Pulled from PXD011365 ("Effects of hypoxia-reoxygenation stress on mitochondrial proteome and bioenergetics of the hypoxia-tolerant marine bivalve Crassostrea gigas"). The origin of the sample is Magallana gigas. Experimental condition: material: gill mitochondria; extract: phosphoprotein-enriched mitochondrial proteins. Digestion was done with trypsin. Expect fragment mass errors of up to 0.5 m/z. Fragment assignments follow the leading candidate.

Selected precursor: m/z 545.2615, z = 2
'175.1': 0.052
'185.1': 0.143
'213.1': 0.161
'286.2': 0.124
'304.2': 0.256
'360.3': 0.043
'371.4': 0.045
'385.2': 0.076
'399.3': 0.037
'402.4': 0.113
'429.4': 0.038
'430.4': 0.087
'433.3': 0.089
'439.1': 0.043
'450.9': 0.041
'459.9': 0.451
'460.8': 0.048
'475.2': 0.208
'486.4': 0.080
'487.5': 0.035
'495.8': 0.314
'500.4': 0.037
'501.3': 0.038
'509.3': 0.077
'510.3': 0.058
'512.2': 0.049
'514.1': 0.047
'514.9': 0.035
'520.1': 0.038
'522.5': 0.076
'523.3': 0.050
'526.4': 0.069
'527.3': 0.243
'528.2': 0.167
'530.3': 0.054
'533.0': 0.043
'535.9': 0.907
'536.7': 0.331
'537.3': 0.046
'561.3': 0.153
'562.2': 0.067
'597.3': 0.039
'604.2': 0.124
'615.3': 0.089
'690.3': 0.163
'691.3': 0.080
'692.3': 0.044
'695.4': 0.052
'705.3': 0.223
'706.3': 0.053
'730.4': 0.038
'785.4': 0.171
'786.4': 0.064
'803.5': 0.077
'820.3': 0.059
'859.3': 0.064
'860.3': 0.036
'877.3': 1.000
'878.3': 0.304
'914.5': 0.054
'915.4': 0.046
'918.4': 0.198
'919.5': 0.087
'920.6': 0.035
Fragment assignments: 175.1 -> y1+ | 304.2 -> y2+ | 433.3 -> y3+ | 877.3 -> y7+ | 439.1 -> y7++ | 213.1 -> b2+ | 399.3 -> b4+ | 915.4 -> b8+ | 286.2 -> y2-H2O+ | 859.3 -> y7-H2O+ | 430.4 -> y7-H2O++ | 185.1 -> a2+ | 535.9 -> precursor-H2O++ | 878.3 -> y7+ iso1
Interpretation: IVEGEEEER (confidence 0.65)
Measured neutral mass: 1088.508 Da